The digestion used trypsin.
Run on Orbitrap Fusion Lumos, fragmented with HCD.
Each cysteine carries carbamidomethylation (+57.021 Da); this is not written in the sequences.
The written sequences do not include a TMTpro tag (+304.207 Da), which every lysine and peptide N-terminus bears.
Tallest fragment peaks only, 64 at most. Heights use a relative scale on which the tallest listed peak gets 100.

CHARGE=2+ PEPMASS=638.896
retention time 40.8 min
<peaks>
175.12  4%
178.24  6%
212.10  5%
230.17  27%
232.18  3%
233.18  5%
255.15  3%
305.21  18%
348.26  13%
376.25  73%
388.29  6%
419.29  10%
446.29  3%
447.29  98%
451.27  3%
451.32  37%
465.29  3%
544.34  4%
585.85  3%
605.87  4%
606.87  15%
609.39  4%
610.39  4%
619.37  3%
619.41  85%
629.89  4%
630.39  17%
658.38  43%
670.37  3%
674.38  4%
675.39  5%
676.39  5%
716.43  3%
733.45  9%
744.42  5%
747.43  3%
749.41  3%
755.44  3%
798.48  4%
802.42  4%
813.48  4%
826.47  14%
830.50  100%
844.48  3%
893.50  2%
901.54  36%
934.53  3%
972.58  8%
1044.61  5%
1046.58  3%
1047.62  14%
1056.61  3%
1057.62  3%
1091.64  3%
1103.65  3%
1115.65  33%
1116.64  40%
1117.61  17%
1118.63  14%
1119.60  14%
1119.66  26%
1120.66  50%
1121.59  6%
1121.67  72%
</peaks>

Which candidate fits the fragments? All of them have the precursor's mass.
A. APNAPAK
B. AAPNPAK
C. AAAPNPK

B, AAPNPAK. Matched b and y ions by option: 8 for A, 12 for B and 7 for C.

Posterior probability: 0.99
Annotated peaks: [(451.32, "y1"), (619.41, "y3"), (733.45, "y4"), (830.50, "y5"), (901.54, "y6"), (451.27, "y6^2"), (376.25, "b1"), (447.29, "b2"), (544.34, "b3"), (658.38, "b4"), (755.44, "b5"), (826.47, "b6"), (716.43, "y4-NH3"), (813.48, "y5-NH3"), (348.26, "a1"), (419.29, "a2"), (798.48, "a6"), (629.89, "parent-H2O^2"), (630.39, "parent-NH3^2"), (212.10, "int PN"), (305.21, "tag ion")]